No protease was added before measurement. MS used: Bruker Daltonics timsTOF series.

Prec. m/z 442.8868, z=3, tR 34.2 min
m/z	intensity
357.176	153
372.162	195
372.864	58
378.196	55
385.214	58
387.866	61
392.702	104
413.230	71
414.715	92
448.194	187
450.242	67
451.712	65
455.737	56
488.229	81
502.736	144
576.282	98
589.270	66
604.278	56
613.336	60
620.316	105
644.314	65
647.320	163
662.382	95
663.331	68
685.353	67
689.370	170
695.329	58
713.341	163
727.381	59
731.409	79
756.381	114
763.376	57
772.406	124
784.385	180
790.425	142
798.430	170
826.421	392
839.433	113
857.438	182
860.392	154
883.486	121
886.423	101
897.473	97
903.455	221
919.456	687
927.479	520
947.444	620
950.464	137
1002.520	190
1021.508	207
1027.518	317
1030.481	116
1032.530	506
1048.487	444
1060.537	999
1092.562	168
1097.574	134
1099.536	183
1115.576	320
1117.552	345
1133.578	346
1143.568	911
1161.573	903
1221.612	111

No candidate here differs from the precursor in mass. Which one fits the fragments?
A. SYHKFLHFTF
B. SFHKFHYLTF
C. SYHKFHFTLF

B - SFHKFHYLTF. Matching the b and y ions to the spectrum gives 4 for A, 9 for B and 5 for C.

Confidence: confident
Explained peaks: b3 (372.162) | internal YLT (378.196) | b6++ (392.702) | internal FHK (413.230) | internal FHY (448.194) | internal KFHY (576.282) | y9++ (620.316) | b5 (647.320) | a6 (756.381) | b6 (784.385) | a7 (919.456) | b7 (947.444) | a8 (1032.530) | b8 (1060.537) | y8 (1092.562) | a9 (1133.578) | b9-H2O (1143.568) | b9 (1161.573) | y9-H2O (1221.612)